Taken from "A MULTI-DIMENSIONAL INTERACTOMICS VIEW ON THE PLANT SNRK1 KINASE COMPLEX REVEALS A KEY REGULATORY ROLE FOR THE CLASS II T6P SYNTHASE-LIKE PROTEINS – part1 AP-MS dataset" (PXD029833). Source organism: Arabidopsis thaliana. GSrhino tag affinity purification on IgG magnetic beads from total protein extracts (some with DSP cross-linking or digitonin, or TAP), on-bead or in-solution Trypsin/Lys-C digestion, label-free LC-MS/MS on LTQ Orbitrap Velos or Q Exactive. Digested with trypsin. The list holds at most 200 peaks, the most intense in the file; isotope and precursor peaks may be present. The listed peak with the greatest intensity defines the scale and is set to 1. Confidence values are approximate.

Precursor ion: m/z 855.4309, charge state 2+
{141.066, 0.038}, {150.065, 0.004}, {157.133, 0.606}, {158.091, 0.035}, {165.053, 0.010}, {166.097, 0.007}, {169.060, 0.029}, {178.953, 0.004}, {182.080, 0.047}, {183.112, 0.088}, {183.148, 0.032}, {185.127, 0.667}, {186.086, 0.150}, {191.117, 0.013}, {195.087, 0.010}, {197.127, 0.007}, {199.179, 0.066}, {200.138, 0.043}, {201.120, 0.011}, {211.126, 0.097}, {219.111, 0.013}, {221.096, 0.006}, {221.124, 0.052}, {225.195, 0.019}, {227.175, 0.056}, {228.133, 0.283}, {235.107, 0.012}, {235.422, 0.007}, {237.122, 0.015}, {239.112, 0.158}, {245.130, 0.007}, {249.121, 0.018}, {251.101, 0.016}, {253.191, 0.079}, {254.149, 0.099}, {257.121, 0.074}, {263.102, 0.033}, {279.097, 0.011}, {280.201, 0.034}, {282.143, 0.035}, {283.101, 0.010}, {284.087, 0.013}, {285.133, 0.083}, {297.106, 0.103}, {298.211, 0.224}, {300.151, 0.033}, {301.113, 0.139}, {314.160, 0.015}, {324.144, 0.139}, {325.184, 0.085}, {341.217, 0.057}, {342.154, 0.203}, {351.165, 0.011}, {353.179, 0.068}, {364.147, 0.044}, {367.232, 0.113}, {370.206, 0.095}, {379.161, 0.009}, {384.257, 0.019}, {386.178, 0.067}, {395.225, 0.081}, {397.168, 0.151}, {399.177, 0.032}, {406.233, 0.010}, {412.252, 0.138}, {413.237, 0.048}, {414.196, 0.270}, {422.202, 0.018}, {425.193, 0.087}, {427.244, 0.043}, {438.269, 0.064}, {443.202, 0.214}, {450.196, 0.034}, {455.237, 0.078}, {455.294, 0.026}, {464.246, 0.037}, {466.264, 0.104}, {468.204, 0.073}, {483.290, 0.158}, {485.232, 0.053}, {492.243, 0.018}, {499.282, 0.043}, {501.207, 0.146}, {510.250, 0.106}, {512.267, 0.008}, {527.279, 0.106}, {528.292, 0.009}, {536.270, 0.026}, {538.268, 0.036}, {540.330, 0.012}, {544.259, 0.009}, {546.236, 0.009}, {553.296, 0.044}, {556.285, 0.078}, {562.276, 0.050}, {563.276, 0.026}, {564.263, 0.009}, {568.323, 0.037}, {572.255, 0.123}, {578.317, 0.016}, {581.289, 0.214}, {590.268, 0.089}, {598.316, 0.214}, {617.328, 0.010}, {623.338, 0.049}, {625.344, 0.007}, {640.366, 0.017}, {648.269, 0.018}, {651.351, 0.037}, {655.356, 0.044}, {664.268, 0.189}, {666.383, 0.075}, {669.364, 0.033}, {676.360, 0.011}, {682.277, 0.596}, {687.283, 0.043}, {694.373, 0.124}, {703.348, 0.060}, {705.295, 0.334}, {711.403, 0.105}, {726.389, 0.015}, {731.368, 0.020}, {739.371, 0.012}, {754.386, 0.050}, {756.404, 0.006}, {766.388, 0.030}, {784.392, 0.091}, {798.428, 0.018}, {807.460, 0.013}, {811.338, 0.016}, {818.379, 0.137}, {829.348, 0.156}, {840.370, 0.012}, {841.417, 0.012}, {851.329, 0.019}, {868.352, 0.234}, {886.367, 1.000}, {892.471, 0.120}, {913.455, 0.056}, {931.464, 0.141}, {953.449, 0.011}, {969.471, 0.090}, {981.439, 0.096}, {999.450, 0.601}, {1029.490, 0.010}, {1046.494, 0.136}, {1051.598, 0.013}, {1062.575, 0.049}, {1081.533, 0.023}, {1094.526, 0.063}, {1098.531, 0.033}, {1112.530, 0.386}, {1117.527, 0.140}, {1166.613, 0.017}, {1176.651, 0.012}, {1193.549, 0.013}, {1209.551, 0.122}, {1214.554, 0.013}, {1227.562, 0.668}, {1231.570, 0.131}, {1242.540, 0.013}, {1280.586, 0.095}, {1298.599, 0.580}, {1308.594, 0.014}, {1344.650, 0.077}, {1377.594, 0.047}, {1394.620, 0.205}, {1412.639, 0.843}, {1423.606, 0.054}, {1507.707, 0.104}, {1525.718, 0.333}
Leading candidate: ALLNADLIGFHTFDY (near certain)
PTMs: none; Calculated monoisotopic mass: 1708.8461 Da; Mass error: +0.7 ppm; Matched intensity: 69%; Bond coverage: 11 of 14; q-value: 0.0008; Source protein: Alpha,alpha-trehalose-phosphate synthase [UDP-forming] 5 (TPS5, O23617); Residues: 251-265; Peptide ends: one end was not made by the enzyme
Fragment ions: 182.080: y1 | 297.106: y2 | 682.277: y5 | 829.348: y6 | 886.367: y7 | 999.450: y8 | 1112.530: y9 | 1227.562: y10 | 1298.599: y11 | 1412.639: y12 | 1525.718: y13 | 185.127: b2 | 298.211: b3 | 412.252: b4 | 483.290: b5 | 598.316: b6 | 711.403: b7 | 279.097: y2-H2O | 664.268: y5-H2O | 811.338: y6-H2O | 868.352: y7-H2O | 981.439: y8-H2O | 1094.526: y9-H2O | 1209.551: y10-H2O | 1280.586: y11-H2O | 1394.620: y12-H2O | 1507.707: y13-H2O | 280.201: b3-H2O | 395.225: b4-NH3 | 466.264: b5-NH3 | 581.289: b6-NH3 | 694.373: b7-NH3 | 807.460: b8-NH3 | 157.133: a2 | 384.257: a4 | 455.294: a5 | 158.091: internal NA-CO | 186.086: internal NA | 199.179: internal LL-CO | 200.138: internal LN-CO | 227.175: internal LL | 228.133: internal LN | 235.107: internal FD-CO | 239.112: internal HT | 249.121: internal TF | 263.102: internal FD | 285.133: internal FH | 300.151: internal ADL | 301.113: internal NAD | 341.217: internal LLN | 342.154: internal GFH | 364.147: internal TFD | 386.178: internal FHT | 413.237: internal ADLI | 414.196: internal LNAD | 443.202: internal GFHT | 455.237: internal IGFH | 501.207: internal HTFD